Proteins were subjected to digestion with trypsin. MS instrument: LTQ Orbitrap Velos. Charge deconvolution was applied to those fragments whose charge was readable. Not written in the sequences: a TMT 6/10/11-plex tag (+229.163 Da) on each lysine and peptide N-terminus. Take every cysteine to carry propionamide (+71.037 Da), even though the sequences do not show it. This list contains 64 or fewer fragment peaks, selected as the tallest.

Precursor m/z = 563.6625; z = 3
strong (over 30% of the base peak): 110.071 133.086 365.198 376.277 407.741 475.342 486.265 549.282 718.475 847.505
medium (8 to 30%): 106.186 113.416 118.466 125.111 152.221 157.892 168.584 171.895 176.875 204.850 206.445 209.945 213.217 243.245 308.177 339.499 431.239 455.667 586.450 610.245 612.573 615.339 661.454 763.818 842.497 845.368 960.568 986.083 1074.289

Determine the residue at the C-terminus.
Lysine, i.e. K.

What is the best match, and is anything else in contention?
TFHNLEGSVVK (confidence 99%)

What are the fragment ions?
376.28 y(1) | 475.34 y(2) | 661.45 y(4) | 718.48 y(5) | 847.51 y(6) | 615.34 b(3) | 308.18 b(3)++ | 365.20 b(4)++ | 486.27 b(6)++ | 549.28 b(8)-H2O++ | 110.07 immonium H

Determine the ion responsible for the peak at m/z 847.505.
m/z 847.505 corresponds to y(6), i.e. the last 6 residues (EGSVVK), charge 1+.

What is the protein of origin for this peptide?
Endoplasmic reticulum metallopeptidase 1 (Ermp1, Q3UVK0), residues 688 to 698.

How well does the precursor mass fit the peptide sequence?
By calculation the m/z is 563.6627, which means an error of -0.4 ppm.

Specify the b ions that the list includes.
b3, b4 and b6.